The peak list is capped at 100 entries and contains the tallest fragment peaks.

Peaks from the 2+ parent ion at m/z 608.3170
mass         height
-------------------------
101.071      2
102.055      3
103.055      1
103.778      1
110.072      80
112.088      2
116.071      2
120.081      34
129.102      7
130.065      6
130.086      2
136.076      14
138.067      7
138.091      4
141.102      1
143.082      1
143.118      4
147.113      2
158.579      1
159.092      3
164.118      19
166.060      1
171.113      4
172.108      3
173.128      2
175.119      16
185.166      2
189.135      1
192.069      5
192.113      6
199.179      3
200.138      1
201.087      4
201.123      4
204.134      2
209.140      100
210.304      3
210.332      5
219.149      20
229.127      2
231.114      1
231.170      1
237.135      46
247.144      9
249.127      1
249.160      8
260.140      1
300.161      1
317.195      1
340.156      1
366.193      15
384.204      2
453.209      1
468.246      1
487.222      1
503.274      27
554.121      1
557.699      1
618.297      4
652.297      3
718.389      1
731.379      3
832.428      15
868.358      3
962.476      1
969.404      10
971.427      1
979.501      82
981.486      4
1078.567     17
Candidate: HVFTIDWAGR[+14.0157]
Probability: 90%
Lower-ranked matches: none
Molecular formula: C57H82N16O14 | Calculated mass: 1214.6196 Da | Error: -0.2 ppm | Matched intensity: 72% | Cleavages seen: 8 of 9 | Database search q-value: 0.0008 | Protein: Polyribonucleotide nucleotidyltransferase (pnp, P50849) | Position in protein: 6-15 | Precursor neutral mass: 1214.619 Da
Fragment ions: 189.135 = y(1) | 317.195 = y(3) | 503.274 = y(4) | 618.297 = y(5) | 731.379 = y(6) | 366.193 = y(6)²⁺ | 832.428 = y(7) | 979.501 = y(8) | 1078.567 = y(9) | 237.135 = b(2) | 384.204 = b(3) | 172.108 = y(1)-NH3 | 229.127 = y(2)-NH3 | 300.161 = y(3)-NH3 | 962.476 = y(8)-NH3 | 209.140 = a(2) | 219.149 = internal-VF-CO | 247.144 = internal-VF | 110.072 = H immonium | 120.081 = F immonium | 159.092 = W immonium

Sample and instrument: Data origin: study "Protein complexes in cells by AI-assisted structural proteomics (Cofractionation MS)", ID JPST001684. Sampled organism(s): Bacillus subtilis subsp. subtilis str. 168. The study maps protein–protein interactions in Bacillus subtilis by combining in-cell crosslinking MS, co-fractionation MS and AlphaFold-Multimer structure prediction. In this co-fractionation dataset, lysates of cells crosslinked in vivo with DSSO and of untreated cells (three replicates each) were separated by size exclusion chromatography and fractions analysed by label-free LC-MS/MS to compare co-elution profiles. Peptides were produced with trypsin as the protease. The data come from Q Exactive.